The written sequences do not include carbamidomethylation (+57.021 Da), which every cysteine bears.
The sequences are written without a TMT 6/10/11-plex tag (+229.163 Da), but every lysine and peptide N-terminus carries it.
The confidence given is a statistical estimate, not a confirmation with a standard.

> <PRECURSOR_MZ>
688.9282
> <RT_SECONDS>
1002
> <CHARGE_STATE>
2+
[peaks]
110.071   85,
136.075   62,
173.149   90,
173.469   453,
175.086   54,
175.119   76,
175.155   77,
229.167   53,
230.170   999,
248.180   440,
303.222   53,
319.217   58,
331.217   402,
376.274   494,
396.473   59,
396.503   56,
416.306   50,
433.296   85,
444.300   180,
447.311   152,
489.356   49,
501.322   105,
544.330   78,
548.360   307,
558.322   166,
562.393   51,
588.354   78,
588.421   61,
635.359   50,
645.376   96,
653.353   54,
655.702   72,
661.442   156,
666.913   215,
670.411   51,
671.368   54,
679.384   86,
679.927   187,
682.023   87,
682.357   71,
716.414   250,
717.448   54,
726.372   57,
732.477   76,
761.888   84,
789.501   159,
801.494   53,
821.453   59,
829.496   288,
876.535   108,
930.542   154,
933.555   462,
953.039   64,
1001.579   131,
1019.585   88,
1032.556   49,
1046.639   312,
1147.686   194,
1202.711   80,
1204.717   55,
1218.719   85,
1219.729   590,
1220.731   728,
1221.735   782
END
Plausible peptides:
#1 TIGSGAITAK, 99%
Formula: C55[13C]8H111N13[15N]2O18
Theoretical neutral mass: 1375.8441 Da
Mass error: -1.6 ppm
Bond coverage: 9 of 9
Protein: NAD-dependent histone deacetylase-like protein (CTHT_0042890, G0SAN3)
Residues: 120-129
Precursor neutral mass: 1375.842 Da
Order taken from the database: none
Peaks accounted for:
intact tag: 230.17
a1: 303.22
b1: 331.22
y1: 376.27
a2: 416.31
b2: 444.30
y2: 447.31
b3: 501.32
y3: 548.36
b4: 588.35
b5: 645.38
y4: 661.44
parent-H2O²⁺: 679.93
b6: 716.41
y5: 732.48
y6: 789.50
b7: 829.50
y7: 876.54
b8: 930.54
y8: 933.56
b9: 1001.58
y9: 1046.64

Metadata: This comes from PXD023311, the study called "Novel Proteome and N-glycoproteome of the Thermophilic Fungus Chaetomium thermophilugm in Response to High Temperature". The sample derives from Thermochaetoides thermophila. Recorded for this sample: strain: CGMCC 3.17990; material: mycelium; medium: CCM medium; time: 3 days growth; temperature: 30, 50 and 55 °C mixed in one TMT set; fraction: 1. The enzyme used for digestion was trypsin. Instrument: Q Exactive Plus, HCD.